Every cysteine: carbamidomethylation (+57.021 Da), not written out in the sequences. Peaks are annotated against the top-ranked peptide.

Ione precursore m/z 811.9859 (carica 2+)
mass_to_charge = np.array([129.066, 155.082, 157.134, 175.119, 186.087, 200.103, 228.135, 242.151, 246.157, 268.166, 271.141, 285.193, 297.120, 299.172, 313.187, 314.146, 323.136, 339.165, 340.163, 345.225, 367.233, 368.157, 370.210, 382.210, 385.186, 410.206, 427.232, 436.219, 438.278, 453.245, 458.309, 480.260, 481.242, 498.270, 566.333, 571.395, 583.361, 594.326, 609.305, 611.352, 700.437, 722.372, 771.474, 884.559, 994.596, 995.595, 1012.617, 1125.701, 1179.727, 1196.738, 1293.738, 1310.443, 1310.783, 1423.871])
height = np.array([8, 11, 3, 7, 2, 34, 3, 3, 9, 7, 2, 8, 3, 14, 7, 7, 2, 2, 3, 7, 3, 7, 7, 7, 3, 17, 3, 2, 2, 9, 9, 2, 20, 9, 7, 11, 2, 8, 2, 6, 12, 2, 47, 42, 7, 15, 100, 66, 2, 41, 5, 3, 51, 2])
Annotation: 129.066 = b(2), 175.119 = y(1), 186.087 = int NA, 200.103 = b(3), 228.135 = int LN, 242.151 = int IQ, 246.157 = y(2), 285.193 = a(4), 299.172 = int ALN, 313.187 = b(4), 345.225 = y(3), 370.210 = int AALN, 410.206 = b(5)-17, 427.232 = b(5), 458.309 = y(4), 480.260 = b(6)-18, 481.242 = b(6)-17, 498.270 = b(6), 571.395 = y(5), 583.361 = a(7), 594.326 = b(7)-17, 611.352 = b(7), 700.437 = y(6), 771.474 = y(7), 884.559 = y(8), 995.595 = y(9)-17, 1012.617 = y(9), 1125.701 = y(10), 1196.738 = y(11), 1310.783 = y(12), 1423.871 = y(13)
Candidate: GAALNAIQIAELLVAR 99%
Modified residues: none
Precursor error: +3.5 ppm
Intensity explained: 85%
Bonds covered: 14 of 15
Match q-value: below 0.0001
Source protein: Aspartate-semialdehyde dehydrogenase (asd, Q579A8)
Residues: 319-334
Taxon: Brucella abortus
Neutral mass: 1621.957 Da
Order not shown by the fragments: G1-A2

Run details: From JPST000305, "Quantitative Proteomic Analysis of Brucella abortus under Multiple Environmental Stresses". The specimen is from Brucella abortus. Digestion of the proteins employed trypsin. Instrument = Q Exactive.